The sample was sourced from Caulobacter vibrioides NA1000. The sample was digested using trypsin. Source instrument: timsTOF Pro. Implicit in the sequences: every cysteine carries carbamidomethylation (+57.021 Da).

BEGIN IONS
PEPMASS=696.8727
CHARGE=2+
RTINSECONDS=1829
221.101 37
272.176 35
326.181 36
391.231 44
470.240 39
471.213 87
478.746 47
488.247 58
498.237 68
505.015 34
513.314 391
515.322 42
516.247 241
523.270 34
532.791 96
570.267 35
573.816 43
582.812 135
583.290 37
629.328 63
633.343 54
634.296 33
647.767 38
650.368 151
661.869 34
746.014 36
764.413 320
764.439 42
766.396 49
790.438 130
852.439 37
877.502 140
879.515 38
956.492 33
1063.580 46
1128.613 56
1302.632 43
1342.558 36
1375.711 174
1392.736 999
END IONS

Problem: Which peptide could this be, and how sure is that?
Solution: LDTWINHPIQR (confident, 99%)

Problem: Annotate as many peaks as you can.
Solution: 513.314 y4+, 650.368 y5+, 764.413 y6+, 877.502 y7+, 1063.580 y8+, 582.812 y9++, 516.247 b4+, 629.328 b5+, 633.343 y5-NH3+, 573.816 y9-H2O++, 498.237 b4-H2O+, 488.247 a4+, 1392.736 p+

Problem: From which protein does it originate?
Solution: Leucyl/phenylalanyl-tRNA--protein transferase (aat, B8GWN5), residues 84 to 94.

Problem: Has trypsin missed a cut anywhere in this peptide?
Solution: No, none.

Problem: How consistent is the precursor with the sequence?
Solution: Taking 696.8728 as the calculated m/z, the error equals -0.1 ppm.

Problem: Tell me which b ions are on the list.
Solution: b4 and b5.